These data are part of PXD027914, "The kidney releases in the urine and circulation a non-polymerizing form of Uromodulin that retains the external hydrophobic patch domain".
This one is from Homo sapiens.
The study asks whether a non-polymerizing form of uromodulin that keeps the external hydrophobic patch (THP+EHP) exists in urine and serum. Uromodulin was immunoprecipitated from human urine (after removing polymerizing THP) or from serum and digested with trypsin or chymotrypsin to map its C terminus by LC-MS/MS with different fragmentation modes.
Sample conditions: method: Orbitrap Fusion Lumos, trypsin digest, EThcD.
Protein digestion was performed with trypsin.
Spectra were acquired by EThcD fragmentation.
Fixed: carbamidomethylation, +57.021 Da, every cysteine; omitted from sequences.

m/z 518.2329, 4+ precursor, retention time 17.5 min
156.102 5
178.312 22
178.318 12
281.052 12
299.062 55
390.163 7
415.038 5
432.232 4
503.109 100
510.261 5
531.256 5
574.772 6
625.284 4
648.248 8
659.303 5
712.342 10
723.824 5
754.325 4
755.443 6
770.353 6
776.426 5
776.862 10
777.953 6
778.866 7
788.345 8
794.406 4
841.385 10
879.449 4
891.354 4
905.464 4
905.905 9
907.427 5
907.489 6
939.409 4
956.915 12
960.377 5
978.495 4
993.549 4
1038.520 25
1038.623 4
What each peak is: 390.163 = c3 | 531.256 = y8^2 | 574.772 = y9^2 | 625.284 = z5 | 648.248 = c5 | 659.303 = c10^2 | 712.342 = z11^2 | 723.824 = c11^2 | 754.325 = z6 | 776.862 = z12^2 | 788.345 = c12^2 | 841.385 = z13^2 | 905.905 = z14^2 | 939.409 = c7 | 956.915 = c15^2
Peptide: DQEEEYKSKYEEEAHR, 0.99
Mods: none | Molecular formula: C87H128N24O35 | Calculated monoisotopic mass: 2068.8974 Da | Matched intensity: 25% | Bond coverage: 10 of 15 | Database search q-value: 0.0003 | Species: Homo sapiens | Measured neutral mass: 2068.902 Da | Order taken from the database: D1-Q2, Y6-K7, K9-Y10, E13-H15